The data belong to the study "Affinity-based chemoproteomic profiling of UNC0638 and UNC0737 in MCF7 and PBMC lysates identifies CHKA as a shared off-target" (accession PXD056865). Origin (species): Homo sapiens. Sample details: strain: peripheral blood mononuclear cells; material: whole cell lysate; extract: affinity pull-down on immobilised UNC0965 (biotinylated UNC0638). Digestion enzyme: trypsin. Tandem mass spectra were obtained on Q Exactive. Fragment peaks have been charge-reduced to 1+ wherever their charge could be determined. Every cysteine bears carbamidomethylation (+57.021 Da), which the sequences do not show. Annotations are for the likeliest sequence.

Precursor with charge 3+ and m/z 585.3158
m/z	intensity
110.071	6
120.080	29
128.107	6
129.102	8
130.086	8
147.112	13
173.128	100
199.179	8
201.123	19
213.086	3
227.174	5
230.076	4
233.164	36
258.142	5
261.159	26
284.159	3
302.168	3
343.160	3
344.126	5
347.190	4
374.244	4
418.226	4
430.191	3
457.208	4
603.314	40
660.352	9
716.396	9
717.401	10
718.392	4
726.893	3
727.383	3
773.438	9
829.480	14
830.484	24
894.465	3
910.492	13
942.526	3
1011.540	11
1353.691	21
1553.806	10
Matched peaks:
- 173.128: a2
- 1353.691: y12
- 201.123: b2
- 147.112: y1
- 910.492: y8
- 1011.540: y9
- 1553.806: y14
- 773.438: y7
- 660.352: y6
- 130.086: y1-NH3
- 129.102: y1-H2O
- 199.179: int. LL-CO
- 110.071: Imm-H
- 258.142: y2-H2O
- 227.174: int. LL
- 347.190: y3
- 230.076: int. ND
- 418.226: y4
- 284.159: b3-H2O
- 343.160: int. NDL
- 430.191: int. TVND
- 302.168: b3
Peptide candidates:
- SITVNDLTHLLEAAEK (confidence 99%)
Mods: none
Calculated monoisotopic mass: 1752.9258 Da
Mass error: -0.1 ppm
Intensity explained: 54%
Taxon: Homo sapiens
Order taken from the database: S1-I2, N5-L7, L11-E12, A14-E15